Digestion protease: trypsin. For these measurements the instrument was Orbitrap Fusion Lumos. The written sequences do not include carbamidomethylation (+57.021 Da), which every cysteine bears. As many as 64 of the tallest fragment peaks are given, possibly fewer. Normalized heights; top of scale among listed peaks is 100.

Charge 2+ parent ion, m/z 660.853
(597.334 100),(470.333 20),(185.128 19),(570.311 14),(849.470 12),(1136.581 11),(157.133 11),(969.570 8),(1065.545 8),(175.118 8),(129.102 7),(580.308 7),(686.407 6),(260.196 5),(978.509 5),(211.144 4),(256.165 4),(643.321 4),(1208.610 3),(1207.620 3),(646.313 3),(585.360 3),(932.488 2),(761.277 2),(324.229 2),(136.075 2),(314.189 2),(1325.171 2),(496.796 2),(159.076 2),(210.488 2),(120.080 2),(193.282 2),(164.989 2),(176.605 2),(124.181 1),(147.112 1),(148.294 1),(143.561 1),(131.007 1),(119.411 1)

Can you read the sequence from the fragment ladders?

Precursor m/z 660.853 at 2+ works out to 1319.691 Da neutral mass.

Starting from water plus a proton (19.018), the y series reads from the C-terminus:
y1 147.112: +128.094 = K
y2 260.196: +113.084 = L/I
y4 470.333: +210.137 = possibly L/I + P (order not shown)
y5 585.360: +115.027 = D
y6 686.407: +101.047 = T
y7 849.470: +163.063 = Y
y8 978.509: +129.039 = E
y9 1065.545: +87.036 = S
y10 1136.581: +71.036 = A
y11 1207.620: +71.039 = A
Taking the last y ion from MH+ leaves 113.08 = L/I

b series from the N-terminal end, starting value H+ (1.007):
b2 185.128: +184.121 = possibly A + L/I (order not shown)
b3 256.165: +71.037 = A

Together the steps give LAASEYTD<210.137>LK, with each open stretch written as its mass. L stands for leucine or isoleucine, which have the same mass.

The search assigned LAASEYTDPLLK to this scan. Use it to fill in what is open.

PL weighs 210.137, for the gap of 210.137.
Calculated mass 1319.697 Da; observed 1319.691 Da.

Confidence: 99%
Matched peaks: 129.102 y1-H2O+, 136.075 Y immonium, 147.112 y1+, 157.133 a2+, 185.128 b2+, 256.165 b3+, 260.196 y2+, 324.229 int PLL, 470.333 y4+, 585.360 y5+, 686.407 y6+, 849.470 y7+, 978.509 y8+, 1065.545 y9+, 1136.581 y10+, 1207.620 y11+